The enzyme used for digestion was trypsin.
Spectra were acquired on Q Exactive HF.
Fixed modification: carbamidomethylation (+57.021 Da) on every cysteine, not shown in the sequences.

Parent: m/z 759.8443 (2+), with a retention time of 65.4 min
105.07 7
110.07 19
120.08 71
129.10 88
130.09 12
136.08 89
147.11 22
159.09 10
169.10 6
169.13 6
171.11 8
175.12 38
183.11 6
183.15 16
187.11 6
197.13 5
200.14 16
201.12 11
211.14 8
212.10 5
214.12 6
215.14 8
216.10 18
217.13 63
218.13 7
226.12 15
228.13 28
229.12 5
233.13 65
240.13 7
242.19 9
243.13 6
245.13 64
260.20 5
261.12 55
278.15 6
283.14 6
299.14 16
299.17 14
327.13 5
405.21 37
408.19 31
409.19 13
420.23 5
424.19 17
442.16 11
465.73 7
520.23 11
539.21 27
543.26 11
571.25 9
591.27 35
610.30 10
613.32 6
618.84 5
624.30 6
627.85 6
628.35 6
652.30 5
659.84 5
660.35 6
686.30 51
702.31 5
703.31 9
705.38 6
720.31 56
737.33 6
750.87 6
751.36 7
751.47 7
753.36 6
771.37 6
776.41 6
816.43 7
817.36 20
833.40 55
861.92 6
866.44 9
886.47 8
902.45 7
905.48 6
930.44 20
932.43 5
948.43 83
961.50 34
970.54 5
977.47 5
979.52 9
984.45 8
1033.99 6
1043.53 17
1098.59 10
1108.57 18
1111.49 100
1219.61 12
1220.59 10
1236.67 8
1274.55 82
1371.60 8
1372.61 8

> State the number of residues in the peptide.
A total of 12 residues.

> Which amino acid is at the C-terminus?
R, arginine.

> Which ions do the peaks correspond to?
175.12 (y1 +R) | 405.21 (y3 +TE) | 520.23 (y4 +D) | 591.27 (y5 +A) | 720.31 (y6 +E) | 833.40 (y7 +I) | 948.43 (y8 +D) | 1111.49 (y9 +Y) | 1274.55 (y10 +Y) | 1371.60 (y11 +P) | 686.30 (y11++) | 245.13 (b2 +FP) | 408.19 (b3 +Y) | 571.25 (b4 +Y) | 702.31 (y6-H2O) | 217.13 (a2) | 543.26 (a4) | 201.12 (internal DI-CO) | 215.14 (internal IE-CO) | 229.12 (internal DI) | 233.13 (internal PY-CO) | 243.13 (internal IE) | 261.12 (internal PY) | 299.14 (internal YY-CO) | 327.13 (internal YY) | 424.19 (internal PYY) | 539.21 (internal PYYD) | 652.30 (internal PYYDI) | 120.08 (imm. F) | 136.08 (imm. Y) | 1372.61 (y11 isotope)

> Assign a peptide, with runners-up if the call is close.
FPYYDIEADTER, 99%

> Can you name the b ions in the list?
b2, b3 and b4.

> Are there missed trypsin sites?
No site was missed.

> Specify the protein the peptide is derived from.
Hypoxia up-regulated protein 1 (A0A7M7H442), residues 114 to 125; number of other genes with the same peptide: 2.

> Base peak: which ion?
The peak at m/z 1111.49 is y9: the last 9 residues (YDIEADTER), charge 1+.